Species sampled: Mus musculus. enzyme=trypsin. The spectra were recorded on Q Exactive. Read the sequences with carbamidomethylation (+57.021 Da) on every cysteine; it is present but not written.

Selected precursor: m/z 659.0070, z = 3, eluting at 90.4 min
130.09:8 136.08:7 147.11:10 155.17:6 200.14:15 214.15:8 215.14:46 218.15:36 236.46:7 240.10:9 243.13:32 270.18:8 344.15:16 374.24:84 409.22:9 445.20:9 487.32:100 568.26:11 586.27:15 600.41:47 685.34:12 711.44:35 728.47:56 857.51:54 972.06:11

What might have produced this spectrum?
LELDDVTSNMEQIIK[Formyl]AK [fairly high, 90%]

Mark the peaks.
* 130.09 = y1-NH3
* 147.11 = y1
* 200.14 = y2-H2O
* 215.14 = a2
* 218.15 = y2
* 243.13 = b2
* 270.18 = int IK[Formyl]
* 344.15 = int LDD
* 374.24 = y3
* 487.32 = y4
* 568.26 = b5-H2O
* 586.27 = b5
* 600.41 = y5
* 685.34 = b6
* 711.44 = y6-NH3
* 728.47 = y6
* 857.51 = y7